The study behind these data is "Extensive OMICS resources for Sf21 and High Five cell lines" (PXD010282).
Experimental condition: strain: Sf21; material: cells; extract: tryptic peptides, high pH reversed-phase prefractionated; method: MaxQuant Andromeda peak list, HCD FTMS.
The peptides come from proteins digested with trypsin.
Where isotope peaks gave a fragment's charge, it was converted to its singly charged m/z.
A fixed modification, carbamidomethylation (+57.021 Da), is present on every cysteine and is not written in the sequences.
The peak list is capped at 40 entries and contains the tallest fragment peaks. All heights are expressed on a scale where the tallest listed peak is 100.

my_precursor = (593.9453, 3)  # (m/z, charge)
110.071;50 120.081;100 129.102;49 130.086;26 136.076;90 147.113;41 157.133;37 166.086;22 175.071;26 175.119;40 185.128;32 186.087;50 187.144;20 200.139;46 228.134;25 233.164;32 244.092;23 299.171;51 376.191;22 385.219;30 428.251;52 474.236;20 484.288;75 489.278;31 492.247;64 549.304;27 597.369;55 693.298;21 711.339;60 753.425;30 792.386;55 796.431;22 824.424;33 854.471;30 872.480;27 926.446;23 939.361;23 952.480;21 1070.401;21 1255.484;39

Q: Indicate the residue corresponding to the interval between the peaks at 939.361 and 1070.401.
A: Gap: 131.040 | Match: methionine (M) | Residue mass: 131.040

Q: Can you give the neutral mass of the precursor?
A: A neutral mass of 1778.814 Da follows from (m/z − 1.00728) × 3.

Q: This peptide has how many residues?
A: 15 residues in total.

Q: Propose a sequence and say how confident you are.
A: {"IANIIGQMMDCDDRK": 0.99}

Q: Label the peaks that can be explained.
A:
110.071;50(none) 120.081;100(none) 129.102;49(y1-H2O) 130.086;26(y1-NH3) 136.076;90(none) 147.113;41(y1) 157.133;37(a2) 166.086;22(none) 175.071;26(none) 175.119;40(none) 185.128;32(b2) 186.087;50(none) 187.144;20(none) 200.139;46(none) 228.134;25(none) 233.164;32(none) 244.092;23(none) 299.171;51(b3) 376.191;22(none) 385.219;30(none) 428.251;52(none) 474.236;20(none) 484.288;75(none) 489.278;31(none) 492.247;64(none) 549.304;27(none) 597.369;55(none) 693.298;21(y5) 711.339;60(none) 753.425;30(none) 792.386;55(none) 796.431;22(none) 824.424;33(none) 854.471;30(none) 872.480;27(none) 926.446;23(none) 939.361;23(y7) 952.480;21(none) 1070.401;21(y8) 1255.484;39(y10)